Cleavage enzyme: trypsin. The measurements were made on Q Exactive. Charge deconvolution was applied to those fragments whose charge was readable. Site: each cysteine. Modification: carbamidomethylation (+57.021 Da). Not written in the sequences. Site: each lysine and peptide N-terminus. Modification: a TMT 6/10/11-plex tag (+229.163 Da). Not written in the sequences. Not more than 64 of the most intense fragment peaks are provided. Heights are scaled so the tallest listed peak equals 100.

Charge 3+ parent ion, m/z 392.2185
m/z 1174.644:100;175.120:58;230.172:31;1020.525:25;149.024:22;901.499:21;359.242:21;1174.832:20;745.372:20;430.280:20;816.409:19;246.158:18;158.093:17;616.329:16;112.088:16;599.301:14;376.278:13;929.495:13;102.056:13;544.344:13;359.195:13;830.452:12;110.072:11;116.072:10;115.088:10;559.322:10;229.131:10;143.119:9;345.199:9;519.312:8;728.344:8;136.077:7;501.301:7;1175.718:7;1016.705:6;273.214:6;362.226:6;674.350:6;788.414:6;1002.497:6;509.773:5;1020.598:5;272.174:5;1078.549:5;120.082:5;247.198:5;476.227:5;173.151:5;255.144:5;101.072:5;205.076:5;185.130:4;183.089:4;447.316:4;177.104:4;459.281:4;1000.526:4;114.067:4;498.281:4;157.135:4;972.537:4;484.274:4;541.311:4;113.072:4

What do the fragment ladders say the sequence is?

Precursor m/z 392.2185 at 3+ works out to 1173.634 Da neutral mass.

y series from the C-terminal end, starting value H2O + H+ (19.018):
y1 175.120: +156.102 = R
y2 246.158: +71.038 = A
y3 359.242: +113.084 = L/I
y4 430.280: +71.038 = A
y5 559.322: +129.042 = E
y6 674.350: +115.028 = D
y7 830.452: +156.102 = R
From the last y ion to the intact peptide (MH+): 344.19 = D with the terminal +229.16

b ladder (N-terminus first), start = proton (1.007):
b1 345.199: +344.192 = D with the terminal +229.16
b2 501.301: +156.102 = R
b3 616.329: +115.028 = D
b4 745.372: +129.043 = E
b5 816.409: +71.037 = A
b6 929.495: +113.086 = L/I
b7 1000.526: +71.031 = A
What remains between the final b ion and the whole peptide (MH+, less water)? 156.10 = R

The peptide matched here is DRDEALAR; its mass is calculated as 1173.630 Da. These steps cannot tell L from I.

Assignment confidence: 99%
Identified fragments: precursor (1174.644), y1 (175.120), whole tag (230.172), a6 (901.499), y3 (359.242), b4 (745.372), y4 (430.280), b5 (816.409), y2 (246.158), y1-NH3 (158.093), b3 (616.329), immonium R-NH3 (112.088), b3-NH3 (599.301), b6 (929.495), immonium E (102.056), y7 (830.452), y5 (559.322), y2-NH3 (229.131), b1 (345.199), b4-NH3 (728.344), b2 (501.301), y6 (674.350), a5 (788.414), b7 (1000.526), a7 (972.537), b2-NH3 (484.274), y5-H2O (541.311)